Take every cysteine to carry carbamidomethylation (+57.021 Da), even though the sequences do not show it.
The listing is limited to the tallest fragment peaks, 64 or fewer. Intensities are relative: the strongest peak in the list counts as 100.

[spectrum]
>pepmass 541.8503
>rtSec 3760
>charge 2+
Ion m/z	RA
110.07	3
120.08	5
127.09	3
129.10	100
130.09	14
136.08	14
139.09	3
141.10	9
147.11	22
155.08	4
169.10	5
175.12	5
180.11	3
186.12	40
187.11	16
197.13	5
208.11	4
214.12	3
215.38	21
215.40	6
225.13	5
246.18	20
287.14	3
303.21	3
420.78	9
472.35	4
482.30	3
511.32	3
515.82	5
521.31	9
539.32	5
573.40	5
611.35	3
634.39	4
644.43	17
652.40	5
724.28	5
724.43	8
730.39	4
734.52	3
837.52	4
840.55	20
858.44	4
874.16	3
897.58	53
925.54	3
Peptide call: GKGPVATIIVK (99%)
PTMs: none; Formula: C50H91N13O13; Explained intensity: 70%; Cleavages seen: 8 of 10; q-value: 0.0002; Protein match: Translation initiation factor IF-2 (infB, B9L6E4); Neutral mass: 1081.686 Da; Residues whose order the peaks leave open: G1-K2, P4-V5
Assignments: {"internal-GP-CO": 127.09, "y1-H2O": 129.10, "y1-NH3": 130.09, "y1": 147.11, "internal-GP": 155.08, "b2-NH3": 169.10, "b2": 186.12, "internal-PV": 197.13, "b3-H2O": 225.13, "y2": 246.18, "y8++": 420.78, "y4": 472.35, "internal-PVATI": 482.30, "y5": 573.40, "b7": 611.35, "y6": 644.43, "b8": 724.43, "b9": 837.52, "y8": 840.55, "y9": 897.58}

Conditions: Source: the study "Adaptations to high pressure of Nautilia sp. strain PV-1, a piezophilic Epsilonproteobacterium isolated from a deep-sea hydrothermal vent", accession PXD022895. Taxonomy: Nautilia sp. PV-1. Sample conditions: strain: PV-1; material: cells; genome: NZ_CP026530. The sample was digested using trypsin. Which instrument? Q Exactive HF.